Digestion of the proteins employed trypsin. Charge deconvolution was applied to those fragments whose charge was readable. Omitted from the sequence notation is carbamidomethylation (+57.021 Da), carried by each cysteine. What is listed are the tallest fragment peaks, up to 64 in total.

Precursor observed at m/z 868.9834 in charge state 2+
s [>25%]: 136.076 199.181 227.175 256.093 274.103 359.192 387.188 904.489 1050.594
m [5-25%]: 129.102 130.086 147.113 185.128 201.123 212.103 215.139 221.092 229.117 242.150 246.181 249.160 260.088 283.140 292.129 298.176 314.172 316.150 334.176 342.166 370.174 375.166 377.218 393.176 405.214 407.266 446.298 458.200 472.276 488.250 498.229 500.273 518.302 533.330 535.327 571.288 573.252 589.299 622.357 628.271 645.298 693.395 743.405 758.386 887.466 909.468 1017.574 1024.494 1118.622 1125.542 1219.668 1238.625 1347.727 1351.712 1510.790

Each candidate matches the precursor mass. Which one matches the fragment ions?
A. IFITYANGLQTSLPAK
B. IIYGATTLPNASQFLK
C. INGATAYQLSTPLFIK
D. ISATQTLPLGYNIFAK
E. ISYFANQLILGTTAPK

IIYGATTLPNASQFLK, candidate B.

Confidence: 99%
Peak assignments: 147.113 -> y1; 407.266 -> y3; 535.327 -> y4; 622.357 -> y5; 693.395 -> y6; 904.489 -> y8; 1017.574 -> y9; 1118.622 -> y10; 1219.668 -> y11; 1347.727 -> y13; 1510.790 -> y14; 227.175 -> b2; 518.302 -> b5; 129.102 -> y1-H2O; 130.086 -> y1-NH3; 887.466 -> y8-NH3; 199.181 -> a2; 283.140 -> PNA internal; 292.129 -> YGA internal; 334.176 -> IYG internal; 370.174 -> PNAS internal; 393.176 -> YGAT internal; 405.214 -> IYGA internal; 498.229 -> PNASQ internal; 645.298 -> PNASQF internal; 136.076 -> immonium Y